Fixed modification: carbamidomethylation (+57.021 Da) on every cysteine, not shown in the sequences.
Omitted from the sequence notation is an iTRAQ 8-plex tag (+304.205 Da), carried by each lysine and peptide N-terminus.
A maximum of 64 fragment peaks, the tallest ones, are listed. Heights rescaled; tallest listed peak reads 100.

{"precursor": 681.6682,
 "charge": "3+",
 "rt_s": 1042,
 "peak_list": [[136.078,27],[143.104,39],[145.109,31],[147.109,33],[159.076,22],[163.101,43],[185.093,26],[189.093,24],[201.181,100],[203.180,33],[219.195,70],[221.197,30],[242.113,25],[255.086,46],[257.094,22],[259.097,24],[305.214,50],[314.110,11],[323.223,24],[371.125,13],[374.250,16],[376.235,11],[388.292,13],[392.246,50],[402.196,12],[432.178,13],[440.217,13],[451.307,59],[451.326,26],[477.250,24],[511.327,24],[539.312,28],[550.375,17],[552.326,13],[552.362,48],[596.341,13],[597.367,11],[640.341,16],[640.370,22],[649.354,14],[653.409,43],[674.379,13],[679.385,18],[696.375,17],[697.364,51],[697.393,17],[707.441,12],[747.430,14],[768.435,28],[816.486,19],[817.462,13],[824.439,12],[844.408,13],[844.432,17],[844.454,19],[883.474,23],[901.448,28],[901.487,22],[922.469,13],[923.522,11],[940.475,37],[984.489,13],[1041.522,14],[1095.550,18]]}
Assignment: SFTGFGTTGDDTTK
Chance of being right: 99%
Modified residues: only the fixed ones
Elemental formula: C75[13C]14H139N21[15N]2O31
Calculated monoisotopic mass: 2042.0418 Da
Precursor error: -28.9 ppm
Cleavages seen: 13 of 13
Species: Arachis hypogaea
Precursor neutral mass: 2041.983 Da
Interpreted peaks: 392.25 = b1+ | 305.21 = intact tag | 552.36 = y2+ | 653.41 = y3+ | 940.48 = y6+ | 539.31 = b2+ | 768.44 = y4+ | 451.33 = y1+ | 511.33 = a2+ | 883.47 = y5+ | 640.37 = b3+ | 901.49 = b6+ | 844.45 = b5+ | 679.39 = b4-H2O+ | 697.39 = b4+ | 1041.52 = y7+ | 922.47 = y6-H2O+ | 984.49 = b7-H2O+

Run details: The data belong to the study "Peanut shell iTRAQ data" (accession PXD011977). Taxon: Arachis hypogaea. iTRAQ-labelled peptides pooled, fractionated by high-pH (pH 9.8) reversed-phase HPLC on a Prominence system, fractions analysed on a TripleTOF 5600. Sample details: run type: fraction series; material: shell; extract: high-pH reversed-phase peptide fraction; itraq channels: mixed treatment conditions. Enzymatic digestion was performed using trypsin. Analysis was carried out on TripleTOF 5600.